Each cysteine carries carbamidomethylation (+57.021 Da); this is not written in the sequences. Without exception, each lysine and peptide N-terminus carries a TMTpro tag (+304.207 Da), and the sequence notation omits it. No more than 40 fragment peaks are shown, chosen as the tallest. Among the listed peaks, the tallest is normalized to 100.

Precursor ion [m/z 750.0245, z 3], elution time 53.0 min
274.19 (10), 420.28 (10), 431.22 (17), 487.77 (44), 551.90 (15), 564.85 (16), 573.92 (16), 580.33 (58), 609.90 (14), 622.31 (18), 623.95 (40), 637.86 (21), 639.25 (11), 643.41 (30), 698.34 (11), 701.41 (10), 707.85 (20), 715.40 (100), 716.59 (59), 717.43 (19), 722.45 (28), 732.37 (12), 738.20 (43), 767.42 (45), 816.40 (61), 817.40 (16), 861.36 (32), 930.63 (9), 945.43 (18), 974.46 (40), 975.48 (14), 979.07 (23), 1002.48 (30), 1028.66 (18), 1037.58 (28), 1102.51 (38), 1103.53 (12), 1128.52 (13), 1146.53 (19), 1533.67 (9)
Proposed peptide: M[+15.9949]MDYLQGSGETPQTDVR
Assignment confidence: 55%
Runners-up: MM[+15.9949]DYLQGSGETPQTDVR (45%)
The site of the modification is ambiguous.
Protein: Neutral alpha-glucosidase AB (GANAB, Q14697)
Residues: 338-354
Taxon: Homo sapiens
Peak assignments (best match):
- y6, 715.40
- y7, 816.40
- y6 isotope, 716.59
- b7(2+), 580.33
- b11(2+), 767.42
- b5(2+), 487.77
- b8(2+), 623.95
- b5, 974.46
- b6, 1102.51
- b4, 861.36
- b9-18(2+), 643.41
- y9, 1002.48
- b16(2+), 1037.58
- b15-18(2+), 979.07
- y12(2+), 637.86
- b10-18(2+), 707.85
- y11, 1146.53
- b16-18(2+), 1028.66
- y8, 945.43
- b4(2+), 431.22
- y11(2+), 573.92
- y11-18(2+), 564.85
- y7 isotope, 817.40
- b6(2+), 551.90
- b5 isotope, 975.48
- y11-18, 1128.52
- b6 isotope, 1103.53
- b3, 698.34
- y2, 274.19
- b14(2+), 930.63
- b11, 1533.67

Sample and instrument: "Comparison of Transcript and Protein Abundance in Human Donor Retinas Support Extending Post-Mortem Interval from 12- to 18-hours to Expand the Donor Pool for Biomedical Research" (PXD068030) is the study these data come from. Origin (species): Homo sapiens. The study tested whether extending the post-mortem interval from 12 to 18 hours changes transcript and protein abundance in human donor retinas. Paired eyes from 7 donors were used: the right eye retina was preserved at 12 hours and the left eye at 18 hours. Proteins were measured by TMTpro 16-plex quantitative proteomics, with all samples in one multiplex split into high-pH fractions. Experimental condition: material: retina (macular punch inferior to fovea); mixed in multiplex: post-mortem interval 12 h and 18 h, 7 donors; fraction: high pH fraction 20% acetonitrile. Digestion: trypsin. Setup: Orbitrap Eclipse, CID. Fragment m/z values are accurate only to about 0.5.